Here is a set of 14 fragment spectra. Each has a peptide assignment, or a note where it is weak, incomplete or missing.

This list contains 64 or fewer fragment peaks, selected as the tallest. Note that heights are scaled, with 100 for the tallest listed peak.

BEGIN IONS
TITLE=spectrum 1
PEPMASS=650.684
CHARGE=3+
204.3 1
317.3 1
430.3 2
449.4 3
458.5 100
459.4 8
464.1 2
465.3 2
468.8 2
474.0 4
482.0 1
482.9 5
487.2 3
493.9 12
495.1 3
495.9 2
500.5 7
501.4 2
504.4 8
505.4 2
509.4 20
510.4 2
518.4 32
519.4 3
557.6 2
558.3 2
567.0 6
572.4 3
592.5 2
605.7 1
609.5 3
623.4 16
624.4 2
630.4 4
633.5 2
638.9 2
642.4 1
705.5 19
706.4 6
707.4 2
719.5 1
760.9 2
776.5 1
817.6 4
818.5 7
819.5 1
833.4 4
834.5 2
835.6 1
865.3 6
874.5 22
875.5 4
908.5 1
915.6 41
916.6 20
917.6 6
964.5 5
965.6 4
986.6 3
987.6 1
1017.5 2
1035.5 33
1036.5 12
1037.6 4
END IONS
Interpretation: TTGGFKN[Deamidated]GSLAPLGSMLIGK (95%)
Peak annotations: {"705.5": "y(7)+", "818.5": "y(8)+", "915.6": "y(9)+", "458.5": "y(9)++", "986.6": "y(10)+", "493.9": "y(10)++", "707.4": "b(7)+", "964.5": "b(10)+", "482.9": "b(10)++", "1035.5": "b(11)+", "518.4": "b(11)++", "567.0": "b(12)++", "623.4": "b(13)++", "630.4": "y(6)-H2O+", "833.4": "b(9)-H2O+", "1017.5": "b(11)-H2O+", "509.4": "b(11)-H2O++", "706.4": "y(7)+ M+1", "819.5": "y(8)+ M+1", "916.6": "y(9)+ M+1", "987.6": "y(10)+ M+1", "1036.5": "b(11)+ M+1"}

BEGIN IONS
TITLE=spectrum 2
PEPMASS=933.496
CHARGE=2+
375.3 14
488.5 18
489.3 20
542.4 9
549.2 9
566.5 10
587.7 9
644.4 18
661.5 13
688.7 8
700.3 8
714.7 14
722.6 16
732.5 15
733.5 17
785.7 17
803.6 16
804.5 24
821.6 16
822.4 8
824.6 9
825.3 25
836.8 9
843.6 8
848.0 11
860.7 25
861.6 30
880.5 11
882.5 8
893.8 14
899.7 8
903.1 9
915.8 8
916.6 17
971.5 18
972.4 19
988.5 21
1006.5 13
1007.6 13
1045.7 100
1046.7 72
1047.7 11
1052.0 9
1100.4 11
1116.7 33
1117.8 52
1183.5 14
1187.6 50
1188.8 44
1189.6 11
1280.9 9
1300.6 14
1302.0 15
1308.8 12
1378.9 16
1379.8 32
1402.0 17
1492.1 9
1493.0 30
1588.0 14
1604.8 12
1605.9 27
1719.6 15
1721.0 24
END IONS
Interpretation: SLTYTIAAGQN[Deamidated]GTVIIDK (95%)
Peak annotations: {"375.3": "y(3)+", "488.5": "y(4)+", "587.7": "y(5)+", "688.7": "y(6)+", "860.7": "y(8)+", "1045.7": "y(10)+", "1116.7": "y(11)+", "1187.6": "y(12)+", "1402.0": "y(14)+", "566.5": "b(5)+", "821.6": "b(8)+", "1006.5": "b(10)+", "1378.9": "b(14)+", "1492.1": "b(15)+", "1604.8": "b(16)+", "843.6": "y(8)-NH3+", "661.5": "b(6)-H2O+", "732.5": "b(7)-H2O+", "803.6": "b(8)-H2O+", "1588.0": "b(16)-NH3+", "722.6": "a(7)+", "988.5": "y(9)+ or b(10)-H2O+", "822.4": "b(8)+ M+1", "1046.7": "y(10)+ M+1", "1188.8": "y(12)+ M+1"}

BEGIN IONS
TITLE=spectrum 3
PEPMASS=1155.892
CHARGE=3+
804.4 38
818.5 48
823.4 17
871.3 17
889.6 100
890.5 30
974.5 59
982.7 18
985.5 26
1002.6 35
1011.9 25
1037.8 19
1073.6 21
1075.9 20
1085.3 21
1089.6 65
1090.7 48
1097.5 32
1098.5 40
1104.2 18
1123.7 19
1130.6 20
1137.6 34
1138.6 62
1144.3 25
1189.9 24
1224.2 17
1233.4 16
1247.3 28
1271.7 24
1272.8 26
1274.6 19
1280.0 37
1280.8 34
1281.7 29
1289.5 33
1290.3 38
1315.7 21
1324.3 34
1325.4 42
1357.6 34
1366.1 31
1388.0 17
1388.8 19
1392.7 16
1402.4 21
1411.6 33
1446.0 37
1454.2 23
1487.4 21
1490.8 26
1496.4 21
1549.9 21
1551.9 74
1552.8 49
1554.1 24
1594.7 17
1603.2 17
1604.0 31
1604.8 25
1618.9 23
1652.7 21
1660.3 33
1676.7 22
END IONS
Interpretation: IFSEVDGASN[Deamidated]GQGELKDVDDVEASLATANTAVNK (65%) or IFSEVDGASNGQ[Deamidated]GELKDVDDVEASLATANTAVNK (5%) or another sequence or form (30%)
Too few site-determining ions to place the modification firmly.
Peak annotations (first sequence): {"818.5": "y(8)+", "889.6": "y(9)+", "1002.6": "y(10)+", "1089.6": "y(11)+", "1388.8": "y(14)+", "1618.9": "y(16)+", "1037.8": "y(20)++", "1130.6": "y(22)++", "1324.3": "y(26)++", "1446.0": "y(29)++", "1676.7": "y(33)++", "1392.7": "b(14)+", "1289.5": "b(25)++", "1554.1": "b(31)++", "1660.3": "b(33)++", "1271.7": "y(13)-H2O+ or y(25)-H2O++", "1603.2": "y(32)++ or b(32)++", "890.5": "y(9)+ M+1", "1090.7": "y(11)+ M+1"}

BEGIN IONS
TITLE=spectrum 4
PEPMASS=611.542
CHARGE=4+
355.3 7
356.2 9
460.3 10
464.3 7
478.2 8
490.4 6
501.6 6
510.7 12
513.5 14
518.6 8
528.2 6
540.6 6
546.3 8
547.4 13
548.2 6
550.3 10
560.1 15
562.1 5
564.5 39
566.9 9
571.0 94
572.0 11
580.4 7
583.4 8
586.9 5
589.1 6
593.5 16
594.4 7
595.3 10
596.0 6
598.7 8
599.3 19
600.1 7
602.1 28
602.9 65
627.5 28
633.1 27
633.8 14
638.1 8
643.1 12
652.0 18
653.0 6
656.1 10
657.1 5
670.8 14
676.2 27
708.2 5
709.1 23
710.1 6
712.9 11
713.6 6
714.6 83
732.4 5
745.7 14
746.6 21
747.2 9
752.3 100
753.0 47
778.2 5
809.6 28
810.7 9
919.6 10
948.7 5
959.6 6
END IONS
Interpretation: GMLDEGEASKNGIDGNNIHPAFR with an M+1 precursor (98%)
Peak annotations: {"490.4": "y(4)+", "513.5": "y(9)++", "656.1": "y(12)++", "712.9": "y(13)++", "633.1": "y(18)+++", "676.2": "y(19)+++", "714.6": "y(20)+++", "752.3": "y(21)+++", "546.3": "b(5)+", "732.4": "b(7)+", "566.9": "b(11)++", "595.3": "b(12)++", "528.2": "b(5)-H2O+", "571.0": "y(10)++ or y(16)+++", "627.5": "y(11)++ or y(5)+", "652.0": "b(13)++ or b(19)+++"}

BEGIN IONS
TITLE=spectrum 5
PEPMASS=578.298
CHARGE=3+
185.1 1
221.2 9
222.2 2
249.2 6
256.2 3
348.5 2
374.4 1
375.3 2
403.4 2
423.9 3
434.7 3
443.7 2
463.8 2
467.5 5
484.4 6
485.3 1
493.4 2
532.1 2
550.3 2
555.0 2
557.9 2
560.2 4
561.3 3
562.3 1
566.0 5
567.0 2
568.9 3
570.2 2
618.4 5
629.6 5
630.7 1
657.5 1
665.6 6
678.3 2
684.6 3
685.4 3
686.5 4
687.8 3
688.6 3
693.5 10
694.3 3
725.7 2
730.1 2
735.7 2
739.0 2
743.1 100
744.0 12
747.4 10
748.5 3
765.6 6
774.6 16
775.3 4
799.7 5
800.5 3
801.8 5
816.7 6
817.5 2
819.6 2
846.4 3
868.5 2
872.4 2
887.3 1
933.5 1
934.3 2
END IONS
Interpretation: AIAFPEGLSVENDLEK with an M+1 precursor (99%)
Peak annotations: {"618.4": "y(5)+", "747.4": "y(6)+", "846.4": "y(7)+", "467.5": "y(8)++", "665.6": "y(12)++", "774.6": "y(14)++", "256.2": "b(3)+", "686.5": "b(7)+", "799.7": "b(8)+", "493.4": "b(10)++", "748.5": "y(6)+ M+1", "800.5": "b(8)+ M+1"}

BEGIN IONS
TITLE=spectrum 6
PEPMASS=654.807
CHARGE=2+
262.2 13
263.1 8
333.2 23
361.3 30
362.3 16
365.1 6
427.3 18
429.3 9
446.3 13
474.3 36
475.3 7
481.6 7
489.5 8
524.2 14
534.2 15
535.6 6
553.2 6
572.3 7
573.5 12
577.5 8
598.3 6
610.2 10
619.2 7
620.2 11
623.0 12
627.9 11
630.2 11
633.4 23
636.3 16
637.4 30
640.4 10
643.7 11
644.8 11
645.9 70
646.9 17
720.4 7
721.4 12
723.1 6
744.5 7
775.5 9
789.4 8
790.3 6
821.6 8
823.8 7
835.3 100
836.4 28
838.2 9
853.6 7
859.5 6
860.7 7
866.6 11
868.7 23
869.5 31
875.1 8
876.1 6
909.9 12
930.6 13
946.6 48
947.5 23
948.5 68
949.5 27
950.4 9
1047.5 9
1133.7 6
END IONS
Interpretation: GGFVIN[Deamidated]GENTGDK (98%)
Peak annotations: {"534.2": "y(5)+", "720.4": "y(7)+", "835.3": "y(8)+", "948.5": "y(9)+", "524.2": "y(10)++", "361.3": "b(4)+", "474.3": "b(5)+", "775.5": "b(8)+", "572.3": "b(6)-NH3+", "333.2": "a(4)+", "446.3": "a(5)+", "262.2": "y(2)+ or b(3)+", "1047.5": "y(10)+ or b(11)+", "645.9": "precursor-H2O++", "475.3": "b(5)+ M+1", "836.4": "y(8)+ M+1", "949.5": "y(9)+ M+1"}

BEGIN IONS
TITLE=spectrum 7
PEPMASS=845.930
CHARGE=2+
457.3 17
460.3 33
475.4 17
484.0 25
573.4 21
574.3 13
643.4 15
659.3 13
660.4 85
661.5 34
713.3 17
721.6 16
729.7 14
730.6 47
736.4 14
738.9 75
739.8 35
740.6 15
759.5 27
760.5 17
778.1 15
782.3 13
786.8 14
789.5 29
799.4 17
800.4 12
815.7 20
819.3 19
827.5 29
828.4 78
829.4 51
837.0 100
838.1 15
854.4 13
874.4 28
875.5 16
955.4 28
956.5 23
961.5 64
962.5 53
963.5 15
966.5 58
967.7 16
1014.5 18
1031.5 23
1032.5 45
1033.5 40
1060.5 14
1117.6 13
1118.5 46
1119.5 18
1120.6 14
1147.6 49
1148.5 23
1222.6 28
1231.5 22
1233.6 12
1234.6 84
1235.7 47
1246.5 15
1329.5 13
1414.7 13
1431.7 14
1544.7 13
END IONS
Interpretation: ITNQSN[Deamidated]ASDVSIAEIK (95%)
Peak annotations: {"460.3": "y(4)+", "573.4": "y(5)+", "660.4": "y(6)+", "759.5": "y(7)+", "874.4": "y(8)+", "961.5": "y(9)+", "1032.5": "y(10)+", "1147.6": "y(11)+", "1234.6": "y(12)+", "738.9": "y(14)++", "789.5": "y(15)++", "457.3": "b(4)+", "659.3": "b(6)+", "1031.5": "b(10)+", "1118.5": "b(11)+", "1231.5": "b(12)+", "1431.7": "b(14)+", "1544.7": "b(15)+", "643.4": "y(6)-NH3+", "713.3": "b(7)-NH3+", "799.4": "b(8)-H2O+", "1414.7": "b(14)-NH3+", "1014.5": "y(10)-H2O+ or b(10)-NH3+", "837.0": "precursor-H2O++", "661.5": "y(6)+ M+1", "760.5": "y(7)+ M+1", "875.5": "y(8)+ M+1", "1119.5": "b(11)+ M+1", "1148.5": "y(11)+ M+1", "1235.7": "y(12)+ M+1"}

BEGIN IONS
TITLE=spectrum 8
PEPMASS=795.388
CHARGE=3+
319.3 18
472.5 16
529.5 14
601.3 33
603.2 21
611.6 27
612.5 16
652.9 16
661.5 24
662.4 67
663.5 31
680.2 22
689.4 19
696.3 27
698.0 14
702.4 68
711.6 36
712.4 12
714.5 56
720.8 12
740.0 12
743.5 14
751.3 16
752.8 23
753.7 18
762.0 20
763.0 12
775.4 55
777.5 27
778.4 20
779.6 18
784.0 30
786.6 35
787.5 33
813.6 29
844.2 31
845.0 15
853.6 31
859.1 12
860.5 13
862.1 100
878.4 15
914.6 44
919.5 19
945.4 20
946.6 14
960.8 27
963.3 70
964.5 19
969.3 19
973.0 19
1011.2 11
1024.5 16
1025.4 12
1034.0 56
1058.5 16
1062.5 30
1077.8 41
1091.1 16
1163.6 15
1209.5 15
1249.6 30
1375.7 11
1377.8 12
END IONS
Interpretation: GGDNKTDLGSIYTVTSLDVEN[Deamidated]GK (90%)
Peak annotations: {"319.3": "y(3)+", "662.4": "y(6)+", "775.4": "y(7)+", "963.3": "y(9)+", "1062.5": "y(10)+", "1163.6": "y(11)+", "720.8": "y(13)++", "1077.8": "y(20)++", "945.4": "b(10)+", "1058.5": "b(11)+", "611.6": "b(12)++", "711.6": "b(14)++", "762.0": "b(15)++", "862.1": "b(17)++", "919.5": "b(18)++", "969.3": "b(19)++", "1034.0": "b(20)++", "1091.1": "b(21)++", "652.9": "b(13)-H2O++", "702.4": "b(14)-H2O++", "752.8": "b(15)-H2O++", "1024.5": "b(20)-H2O++", "663.5": "y(6)+ M+1", "946.6": "b(10)+ M+1", "964.5": "y(9)+ M+1"}

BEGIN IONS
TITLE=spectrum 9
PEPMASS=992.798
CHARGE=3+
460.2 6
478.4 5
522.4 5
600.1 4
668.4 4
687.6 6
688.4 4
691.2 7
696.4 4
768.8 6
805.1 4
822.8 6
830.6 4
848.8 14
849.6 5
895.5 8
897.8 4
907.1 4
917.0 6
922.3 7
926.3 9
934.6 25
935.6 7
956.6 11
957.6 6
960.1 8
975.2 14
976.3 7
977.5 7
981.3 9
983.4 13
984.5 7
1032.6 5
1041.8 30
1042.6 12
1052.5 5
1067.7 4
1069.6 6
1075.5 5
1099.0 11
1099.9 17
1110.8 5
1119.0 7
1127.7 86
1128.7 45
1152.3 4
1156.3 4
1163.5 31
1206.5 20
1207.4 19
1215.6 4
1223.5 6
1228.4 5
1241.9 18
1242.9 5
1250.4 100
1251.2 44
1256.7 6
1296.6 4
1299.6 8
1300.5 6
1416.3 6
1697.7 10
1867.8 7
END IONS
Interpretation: SGFSVSSAGDVN[Deamidated]GDGLDDLIIGAHSANNTGK (70%) or another sequence or form (30%)
Peak annotations: {"691.2": "y(7)+", "956.6": "y(10)+", "1069.6": "y(11)+", "848.8": "y(17)++", "1867.8": "y(19)+", "934.6": "y(19)++", "1041.8": "y(21)++", "1099.0": "y(22)++", "1127.7": "y(23)++", "1163.5": "y(24)++", "1206.5": "y(25)++", "1250.4": "y(26)++", "1299.6": "y(27)++", "478.4": "b(5)+", "895.5": "b(10)+", "1052.5": "y(11)-NH3+", "926.3": "y(19)-NH3++", "1032.6": "y(21)-H2O++", "1241.9": "y(26)-NH3++", "460.2": "b(5)-H2O+", "983.4": "y(20)-H2O++ or y(20)-NH3++", "957.6": "y(10)+ M+1"}

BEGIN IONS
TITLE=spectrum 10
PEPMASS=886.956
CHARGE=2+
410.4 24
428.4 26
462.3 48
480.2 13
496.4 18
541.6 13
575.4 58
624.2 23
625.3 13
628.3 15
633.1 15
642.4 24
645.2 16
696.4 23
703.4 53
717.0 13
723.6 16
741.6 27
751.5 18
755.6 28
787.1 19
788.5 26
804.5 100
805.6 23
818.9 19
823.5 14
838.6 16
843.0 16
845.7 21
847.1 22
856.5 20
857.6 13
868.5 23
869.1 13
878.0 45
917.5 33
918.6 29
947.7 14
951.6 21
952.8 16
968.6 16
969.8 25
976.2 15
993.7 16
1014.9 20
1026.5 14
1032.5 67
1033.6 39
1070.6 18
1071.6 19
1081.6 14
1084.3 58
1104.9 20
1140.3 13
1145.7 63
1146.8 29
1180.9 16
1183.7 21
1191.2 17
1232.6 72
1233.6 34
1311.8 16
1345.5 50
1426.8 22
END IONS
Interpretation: LAGADLSLDLTQIDN[Deamidated]GR (95%)
Peak annotations: {"462.3": "y(4)+", "575.4": "y(5)+", "703.4": "y(6)+", "804.5": "y(7)+", "917.5": "y(8)+", "1032.5": "y(9)+", "1145.7": "y(10)+", "1232.6": "y(11)+", "428.4": "b(5)+", "628.3": "b(7)+", "741.6": "b(8)+", "856.5": "b(9)+", "969.8": "b(10)+", "1070.6": "b(11)+", "1311.8": "b(13)+", "1426.8": "b(14)+", "410.4": "b(5)-H2O+", "723.6": "b(8)-H2O+", "951.6": "b(10)-H2O+", "878.0": "precursor-H2O++", "805.6": "y(7)+ M+1", "857.6": "b(9)+ M+1", "952.8": "b(10)-H2O+ M+1", "1033.6": "y(9)+ M+1", "1146.8": "y(10)+ M+1", "1233.6": "y(11)+ M+1"}

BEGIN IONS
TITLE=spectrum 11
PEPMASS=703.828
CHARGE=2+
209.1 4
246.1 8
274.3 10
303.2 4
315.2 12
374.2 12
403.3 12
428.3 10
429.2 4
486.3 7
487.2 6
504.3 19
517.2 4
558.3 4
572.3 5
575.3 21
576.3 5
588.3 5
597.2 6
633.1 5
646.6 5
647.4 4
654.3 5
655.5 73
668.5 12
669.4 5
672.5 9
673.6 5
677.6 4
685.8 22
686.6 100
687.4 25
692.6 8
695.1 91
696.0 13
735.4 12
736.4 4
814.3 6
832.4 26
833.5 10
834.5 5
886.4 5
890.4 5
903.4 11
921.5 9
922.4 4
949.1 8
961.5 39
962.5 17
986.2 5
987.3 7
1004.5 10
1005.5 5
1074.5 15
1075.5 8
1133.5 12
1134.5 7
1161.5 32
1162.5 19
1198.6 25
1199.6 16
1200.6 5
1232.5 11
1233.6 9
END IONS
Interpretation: NMSIEEQATEVR (90%)
Peak annotations: {"274.3": "y(2)+", "403.3": "y(3)+", "504.3": "y(4)+", "832.4": "y(7)+", "961.5": "y(8)+", "1074.5": "y(9)+", "1161.5": "y(10)+", "246.1": "b(2)+", "903.4": "b(8)+", "1004.5": "b(9)+", "1133.5": "b(10)+", "1232.5": "b(11)+", "486.3": "y(4)-H2O+", "572.3": "y(10)-H2O++", "315.2": "b(3)-H2O+", "428.3": "b(4)-H2O+", "886.4": "b(8)-NH3+", "987.3": "b(9)-NH3+", "575.3": "y(5)+ or b(5)+", "695.1": "precursor-H2O++", "833.5": "y(7)+ M+1", "962.5": "y(8)+ M+1", "1005.5": "b(9)+ M+1", "1075.5": "y(9)+ M+1", "1134.5": "b(10)+ M+1", "1162.5": "y(10)+ M+1", "1233.6": "b(11)+ M+1"}

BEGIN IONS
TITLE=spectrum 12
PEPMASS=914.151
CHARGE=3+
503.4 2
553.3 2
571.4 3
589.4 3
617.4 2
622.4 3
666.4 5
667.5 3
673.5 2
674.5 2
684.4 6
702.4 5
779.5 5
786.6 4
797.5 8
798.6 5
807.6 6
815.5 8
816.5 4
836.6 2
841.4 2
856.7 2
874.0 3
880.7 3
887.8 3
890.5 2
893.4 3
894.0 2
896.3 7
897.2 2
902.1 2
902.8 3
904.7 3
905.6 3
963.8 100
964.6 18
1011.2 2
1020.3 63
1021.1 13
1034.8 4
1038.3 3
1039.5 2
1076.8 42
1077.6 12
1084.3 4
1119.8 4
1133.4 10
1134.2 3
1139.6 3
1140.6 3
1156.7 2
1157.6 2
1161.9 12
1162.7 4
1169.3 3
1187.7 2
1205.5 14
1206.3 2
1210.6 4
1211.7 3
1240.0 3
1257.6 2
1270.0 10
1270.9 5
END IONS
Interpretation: TTESGLIIPGSASEKPSEGIIVAVGN[Deamidated]GR (90%)
Peak annotations: {"503.4": "y(5)+", "673.5": "y(7)+", "786.6": "y(8)+", "807.6": "y(16)++", "963.8": "y(20)++", "1020.3": "y(21)++", "1076.8": "y(22)++", "1133.4": "y(23)++", "1161.9": "y(24)++", "1205.5": "y(25)++", "589.4": "b(6)+", "702.4": "b(7)+", "815.5": "b(8)+", "571.4": "b(6)-H2O+", "684.4": "b(7)-H2O+", "797.5": "b(8)-H2O+", "1270.0": "y(26)++ or y(13)+", "798.6": "b(8)-H2O+ M+1", "816.5": "b(8)+ M+1"}

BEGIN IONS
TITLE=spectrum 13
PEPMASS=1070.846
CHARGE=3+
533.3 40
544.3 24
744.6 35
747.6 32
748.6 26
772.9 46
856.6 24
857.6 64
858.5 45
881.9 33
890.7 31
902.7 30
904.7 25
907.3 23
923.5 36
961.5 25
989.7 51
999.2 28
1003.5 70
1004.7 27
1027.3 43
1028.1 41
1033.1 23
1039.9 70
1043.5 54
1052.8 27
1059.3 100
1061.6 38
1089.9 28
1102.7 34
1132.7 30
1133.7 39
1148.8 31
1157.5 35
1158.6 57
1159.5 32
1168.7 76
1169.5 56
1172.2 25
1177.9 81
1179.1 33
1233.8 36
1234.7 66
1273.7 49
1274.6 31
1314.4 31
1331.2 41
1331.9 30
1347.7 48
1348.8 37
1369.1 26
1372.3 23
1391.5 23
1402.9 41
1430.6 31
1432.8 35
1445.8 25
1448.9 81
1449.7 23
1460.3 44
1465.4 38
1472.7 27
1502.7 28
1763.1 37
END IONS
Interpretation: ISNDKDALGEN[Deamidated]DNDFLTNTEQQTITATLK (55%) or ISNDKDALGENDN[Deamidated]DFLTNTEQQTITATLK (35%)
Too few site-determining ions to place the modification firmly.
Peak annotations (first sequence): {"533.3": "y(5)+", "747.6": "y(7)+", "1003.5": "y(9)+", "1132.7": "y(10)+", "1233.8": "y(11)+", "1347.7": "y(12)+", "1027.3": "y(18)++", "1177.9": "y(21)++", "1391.5": "y(25)++", "857.6": "b(8)+", "1043.5": "b(10)+", "1158.6": "b(11)+", "1273.7": "b(12)+", "1502.7": "b(14)+", "881.9": "b(16)++", "989.7": "b(18)++", "1039.9": "b(19)++", "1168.7": "b(21)++", "1448.9": "y(13)+ or y(26)++", "858.5": "b(8)+ M+1", "1004.7": "y(9)+ M+1", "1159.5": "b(11)+ M+1", "1274.6": "b(12)+ M+1", "1348.8": "y(12)+ M+1"}

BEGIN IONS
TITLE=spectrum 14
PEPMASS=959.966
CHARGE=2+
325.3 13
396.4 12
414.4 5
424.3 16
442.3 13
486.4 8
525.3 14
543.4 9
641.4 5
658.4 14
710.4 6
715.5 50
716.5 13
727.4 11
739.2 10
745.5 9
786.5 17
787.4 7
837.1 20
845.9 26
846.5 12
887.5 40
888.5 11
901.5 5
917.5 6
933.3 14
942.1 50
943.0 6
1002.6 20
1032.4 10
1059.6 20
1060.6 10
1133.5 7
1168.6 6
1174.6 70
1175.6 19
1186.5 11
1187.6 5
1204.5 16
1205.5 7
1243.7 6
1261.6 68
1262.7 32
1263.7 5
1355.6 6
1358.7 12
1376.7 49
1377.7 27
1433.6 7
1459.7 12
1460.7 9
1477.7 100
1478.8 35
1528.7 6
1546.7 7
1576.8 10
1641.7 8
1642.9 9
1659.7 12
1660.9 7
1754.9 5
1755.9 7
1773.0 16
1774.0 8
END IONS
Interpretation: EVNVTDSN[Deamidated]GDTAGGDLIIK (98%)
Peak annotations: {"486.4": "y(4)+", "715.5": "y(7)+", "786.5": "y(8)+", "887.5": "y(9)+", "1002.6": "y(10)+", "1059.6": "y(11)+", "1174.6": "y(12)+", "1261.6": "y(13)+", "1376.7": "y(14)+", "1477.7": "y(15)+", "739.2": "y(15)++", "1576.8": "y(16)+", "845.9": "y(17)++", "442.3": "b(4)+", "543.4": "b(5)+", "745.5": "b(7)+", "917.5": "b(9)+", "1032.4": "b(10)+", "1133.5": "b(11)+", "1204.5": "b(12)+", "1433.6": "b(15)+", "1546.7": "b(16)+", "1659.7": "b(17)+", "1358.7": "y(14)-H2O+", "1459.7": "y(15)-H2O+", "837.1": "y(17)-H2O++", "325.3": "b(3)-H2O+", "424.3": "b(4)-H2O+", "525.3": "b(5)-H2O+", "727.4": "b(7)-H2O+", "1186.5": "b(12)-H2O+", "1528.7": "b(16)-H2O+", "1641.7": "b(17)-H2O+", "1754.9": "b(18)-H2O+", "1755.9": "b(18)-NH3+", "414.4": "a(4)+", "658.4": "b(6)+ or y(6)+", "1773.0": "b(18)+ or y(18)-NH3+", "716.5": "y(7)+ M+1", "787.4": "y(8)+ M+1", "888.5": "y(9)+ M+1", "1060.6": "y(11)+ M+1", "1175.6": "y(12)+ M+1", "1205.5": "b(12)+ M+1", "1262.7": "y(13)+ M+1", "1377.7": "y(14)+ M+1", "1478.8": "y(15)+ M+1", "1660.9": "b(17)+ M+1"}

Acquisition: Organisms in this study: Bathymodiolus thermophilus and Bathymodiolus azoricus. The sample: material: gill tissue. Enzyme: trypsin. MS2 resolution: low (0.5 m/z tolerance).